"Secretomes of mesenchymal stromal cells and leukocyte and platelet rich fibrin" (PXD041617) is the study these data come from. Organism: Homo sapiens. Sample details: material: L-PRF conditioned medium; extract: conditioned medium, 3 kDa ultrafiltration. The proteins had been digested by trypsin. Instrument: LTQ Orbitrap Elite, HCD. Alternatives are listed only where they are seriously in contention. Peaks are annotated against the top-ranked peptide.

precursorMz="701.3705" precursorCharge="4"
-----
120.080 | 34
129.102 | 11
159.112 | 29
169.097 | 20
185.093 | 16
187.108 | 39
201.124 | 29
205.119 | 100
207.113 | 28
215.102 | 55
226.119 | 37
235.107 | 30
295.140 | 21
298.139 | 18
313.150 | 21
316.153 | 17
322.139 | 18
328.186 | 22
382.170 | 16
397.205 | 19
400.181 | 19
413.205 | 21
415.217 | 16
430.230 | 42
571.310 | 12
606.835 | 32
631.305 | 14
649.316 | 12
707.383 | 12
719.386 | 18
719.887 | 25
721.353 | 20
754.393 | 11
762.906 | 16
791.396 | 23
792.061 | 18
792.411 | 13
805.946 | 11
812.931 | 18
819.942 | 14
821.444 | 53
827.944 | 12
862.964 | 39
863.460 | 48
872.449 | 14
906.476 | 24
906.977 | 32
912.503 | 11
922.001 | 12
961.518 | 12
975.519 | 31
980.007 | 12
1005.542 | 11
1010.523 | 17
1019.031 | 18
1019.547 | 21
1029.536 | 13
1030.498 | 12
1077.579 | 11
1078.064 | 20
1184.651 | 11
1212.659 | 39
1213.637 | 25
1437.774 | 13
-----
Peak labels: 205.12 -> y2 +SV, 430.23 -> y4 +PQ, 821.44 -> y16^2, 1077.58 -> y21^2, 863.46 -> y25^3, 215.10 -> b2 +VD, 328.19 -> b3 +L, 415.22 -> b4 +S, 649.32 -> b6 +FS, 316.15 -> y3-NH3, 413.21 -> y4-NH3, 812.93 -> y16-NH3^2, 912.50 -> y18-H2O^2, 397.21 -> b4-H2O, 631.31 -> b6-H2O, 187.11 -> a2, 295.14 -> int. PSQ-H2O, 313.15 -> int. PSQ, 322.14 -> int. SFS, 400.18 -> int. SPSQ, 120.08 -> imm(F)
Possible identities:
1. VDLSFSPSQSLPASHAHLRVTAAPQSV (fairly confident)
Molecular formula: C123H196N36O39; Matched intensity: 42%; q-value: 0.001; Source protein: Alpha-2-macroglobulin (A2M, P01023); Location: 568-594; Precursor neutral mass: 2801.453 Da; Residues the ladder does not order: V1-D2, F5-S6, P7-L11, P12-A23, P24-Q25, S26-V27